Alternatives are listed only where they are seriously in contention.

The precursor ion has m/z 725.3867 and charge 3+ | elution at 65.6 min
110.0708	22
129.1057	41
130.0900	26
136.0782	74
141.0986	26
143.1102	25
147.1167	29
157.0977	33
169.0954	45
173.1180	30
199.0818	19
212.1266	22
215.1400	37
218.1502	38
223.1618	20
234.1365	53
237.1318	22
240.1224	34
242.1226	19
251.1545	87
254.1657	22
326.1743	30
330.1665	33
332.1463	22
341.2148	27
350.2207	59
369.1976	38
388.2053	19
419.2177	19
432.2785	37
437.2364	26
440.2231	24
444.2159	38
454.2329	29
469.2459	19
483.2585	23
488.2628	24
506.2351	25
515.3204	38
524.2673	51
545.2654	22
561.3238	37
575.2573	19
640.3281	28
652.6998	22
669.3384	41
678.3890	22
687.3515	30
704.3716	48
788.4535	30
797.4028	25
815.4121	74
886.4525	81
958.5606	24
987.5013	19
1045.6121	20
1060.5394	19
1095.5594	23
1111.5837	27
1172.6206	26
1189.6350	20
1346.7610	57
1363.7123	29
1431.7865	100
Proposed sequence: LHVSSYQAVSGSGLAGVETLAK
ID confidence: very high
Other possibilities: none
Calculated mass: 2173.1379 Da; Mass error: +0.2 ppm; Explained intensity: 34%; Bonds covered: 11 of 21; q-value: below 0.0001; Protein's organism: Corynebacterium glutamicum; Residues the ladder does not order: L1-H2, S4-Y6, S10-S12, G13-L14, A15-V17, T19-L20, A21-K22
Fragment matches: 218.1502 = y2 | 432.2785 = y4 | 561.3238 = y5 | 788.4535 = y8 | 958.5606 = y10 | 1189.6350 = y13 | 251.1545 = b2 | 350.2207 = b3 | 687.3515 = b6 | 815.4121 = b7 | 886.4525 = b8 | 1172.6206 = y13-NH3 | 669.3384 = b6-H2O | 797.4028 = b7-H2O | 330.1665 = int(VET) | 110.0708 = H immonium | 136.0782 = Y immonium

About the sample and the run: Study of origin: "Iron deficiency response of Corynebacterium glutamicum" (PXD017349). organism=Corynebacterium glutamicum ATCC 13032. Sample details: strain: ATCC 13032; genotype: wild type; material: cells; medium: glucose minimal medium; time: late exponential phase; treatment: regular iron; dose: 36 µM iron. The protease here was trypsin. Mass spectrometer used: TripleTOF 6600.